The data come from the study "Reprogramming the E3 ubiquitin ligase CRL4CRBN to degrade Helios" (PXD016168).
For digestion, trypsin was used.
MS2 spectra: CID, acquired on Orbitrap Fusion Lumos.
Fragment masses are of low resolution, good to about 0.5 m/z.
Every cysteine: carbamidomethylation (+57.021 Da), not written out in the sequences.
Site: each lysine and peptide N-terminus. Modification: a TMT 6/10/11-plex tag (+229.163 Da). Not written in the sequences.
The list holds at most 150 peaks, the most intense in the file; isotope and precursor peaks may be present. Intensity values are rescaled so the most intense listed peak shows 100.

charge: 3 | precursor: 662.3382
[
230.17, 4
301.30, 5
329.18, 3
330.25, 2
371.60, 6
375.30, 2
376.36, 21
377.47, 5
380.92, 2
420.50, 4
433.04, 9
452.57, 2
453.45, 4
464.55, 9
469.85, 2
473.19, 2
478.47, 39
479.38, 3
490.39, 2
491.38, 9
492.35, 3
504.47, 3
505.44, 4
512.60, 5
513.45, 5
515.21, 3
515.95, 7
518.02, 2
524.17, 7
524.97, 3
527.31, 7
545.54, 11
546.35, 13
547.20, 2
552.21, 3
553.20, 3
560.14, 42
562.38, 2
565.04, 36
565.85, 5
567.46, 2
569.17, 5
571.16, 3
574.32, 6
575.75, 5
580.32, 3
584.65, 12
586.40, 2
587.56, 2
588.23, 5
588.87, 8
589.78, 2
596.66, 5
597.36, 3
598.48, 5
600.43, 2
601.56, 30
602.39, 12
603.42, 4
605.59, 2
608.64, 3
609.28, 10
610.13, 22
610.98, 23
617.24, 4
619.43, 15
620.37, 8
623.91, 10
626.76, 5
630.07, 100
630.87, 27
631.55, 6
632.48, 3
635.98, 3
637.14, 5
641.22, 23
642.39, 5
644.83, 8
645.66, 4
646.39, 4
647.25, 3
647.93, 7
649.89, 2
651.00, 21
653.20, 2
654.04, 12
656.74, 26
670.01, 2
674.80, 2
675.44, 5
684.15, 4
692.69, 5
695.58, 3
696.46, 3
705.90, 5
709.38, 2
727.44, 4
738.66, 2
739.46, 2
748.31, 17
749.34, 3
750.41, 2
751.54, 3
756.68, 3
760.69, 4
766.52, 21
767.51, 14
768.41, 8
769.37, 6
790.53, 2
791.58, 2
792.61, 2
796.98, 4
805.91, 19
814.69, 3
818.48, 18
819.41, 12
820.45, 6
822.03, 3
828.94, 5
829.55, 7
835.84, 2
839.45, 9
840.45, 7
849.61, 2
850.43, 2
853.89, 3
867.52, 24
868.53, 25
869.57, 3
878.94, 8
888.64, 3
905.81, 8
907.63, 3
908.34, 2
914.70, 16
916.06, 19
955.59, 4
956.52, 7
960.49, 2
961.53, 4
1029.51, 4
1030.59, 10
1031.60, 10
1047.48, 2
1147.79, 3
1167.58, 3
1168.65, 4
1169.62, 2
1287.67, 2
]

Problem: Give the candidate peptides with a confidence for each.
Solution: NSNICHYTFQDK (almost certain, 98%)

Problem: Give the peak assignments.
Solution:
376.36: y1
491.38: y2
619.43: y3
766.52: y4
867.52: y5
1030.59: y6
1167.58: y7
584.65: y7²⁺
818.48: b5
955.59: b6
478.47: b6²⁺
560.14: b7²⁺
527.31: b3-H2O
656.74: precursor-H2O³⁺
377.47: y1 13C
492.35: y2 13C
620.37: y3 13C
819.41: b5 13C

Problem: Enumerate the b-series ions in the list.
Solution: b5, b6 and b7.

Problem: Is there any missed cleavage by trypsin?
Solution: No missed sites.

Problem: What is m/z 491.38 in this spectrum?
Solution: The ion at m/z 491.38 is y2, corresponding to the last 2 residues (DK), charge 1+.

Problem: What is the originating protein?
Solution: TRAF-interacting protein with FHA domain-containing protein A (TIFA, Q96CG3), residues 52 to 63.